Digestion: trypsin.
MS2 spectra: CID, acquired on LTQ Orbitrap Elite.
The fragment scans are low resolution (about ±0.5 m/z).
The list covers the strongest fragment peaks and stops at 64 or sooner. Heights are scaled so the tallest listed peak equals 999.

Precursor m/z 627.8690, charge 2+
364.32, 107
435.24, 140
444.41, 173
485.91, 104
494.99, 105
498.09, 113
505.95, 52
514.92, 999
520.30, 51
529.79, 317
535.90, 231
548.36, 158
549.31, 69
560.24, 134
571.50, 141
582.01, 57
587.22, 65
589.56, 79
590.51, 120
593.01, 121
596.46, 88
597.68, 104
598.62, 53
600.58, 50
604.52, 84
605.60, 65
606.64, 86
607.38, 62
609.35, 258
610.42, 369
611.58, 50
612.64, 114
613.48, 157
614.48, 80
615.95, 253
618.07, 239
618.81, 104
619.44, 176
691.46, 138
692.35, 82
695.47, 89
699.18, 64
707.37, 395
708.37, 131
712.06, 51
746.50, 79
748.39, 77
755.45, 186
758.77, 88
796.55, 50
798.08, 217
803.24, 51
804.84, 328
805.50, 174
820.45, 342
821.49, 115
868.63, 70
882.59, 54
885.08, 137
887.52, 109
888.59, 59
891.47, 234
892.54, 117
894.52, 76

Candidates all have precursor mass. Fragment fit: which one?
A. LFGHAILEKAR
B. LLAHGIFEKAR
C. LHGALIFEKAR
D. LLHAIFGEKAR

D

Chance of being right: 99%
Ion assignments:
| m/z | ion |
|---|---|
| 560.24 | y5+ |
| 707.37 | y6+ |
| 820.45 | y7+ |
| 891.47 | y8+ |
| 514.92 | y9++ |
| 571.50 | y10++ |
| 364.32 | b3+ |
| 435.24 | b4+ |
| 548.36 | b5+ |
| 695.47 | b6+ |
| 520.30 | a5+ |
| 618.81 | precursor-H2O++ |
| 549.31 | b5+ iso1 |
| 708.37 | y6+ iso1 |
| 821.49 | y7+ iso1 |
| 892.54 | y8+ iso1 |